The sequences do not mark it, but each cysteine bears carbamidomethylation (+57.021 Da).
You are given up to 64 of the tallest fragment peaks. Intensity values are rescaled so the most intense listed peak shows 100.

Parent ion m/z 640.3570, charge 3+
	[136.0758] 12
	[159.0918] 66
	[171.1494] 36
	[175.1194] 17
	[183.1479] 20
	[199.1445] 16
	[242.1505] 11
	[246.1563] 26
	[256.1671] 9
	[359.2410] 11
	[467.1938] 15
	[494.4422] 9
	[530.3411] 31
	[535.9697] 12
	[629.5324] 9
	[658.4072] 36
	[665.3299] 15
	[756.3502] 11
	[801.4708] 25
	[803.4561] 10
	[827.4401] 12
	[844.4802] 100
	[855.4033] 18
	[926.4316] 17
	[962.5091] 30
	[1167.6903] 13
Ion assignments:
175.1194	y1
246.1563	y2
359.2410	y3
530.3411	y4
658.4072	y5
844.4802	y6
1167.6903	y9
199.1445	b2
256.1671	b3
665.3299	b6
962.5091	b9
171.1494	a2
467.1938	int. VGYM(+15.99)
136.0758	imm Y
159.0918	imm W
Suggested sequence: VVGYM(+15.99)VSPLLWQK(+43.01)IAR
ID confidence: 0.90
Mods: oxidation on M5 and carbamylation on K13
Error: -0.4 ppm
Intensity explained: 74%
Bonds covered: 11 of 15
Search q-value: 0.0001
Protein: DNA topoisomerase 1 (topA, Q9HZJ5)
Location: 179-194
Order taken from the database: Y4-V6, P8-L9

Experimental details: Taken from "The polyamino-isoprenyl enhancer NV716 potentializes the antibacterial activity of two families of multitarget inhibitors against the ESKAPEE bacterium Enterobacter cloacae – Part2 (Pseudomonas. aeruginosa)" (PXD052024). Sample: Pseudomonas aeruginosa BWHPSA046. The proteins underwent trypsin digestion. Measurements were performed with Q Exactive Plus as the instrument. These are deconvoluted peaks, so an ion of higher charge, the precursor included, can appear at its 1+ m/z.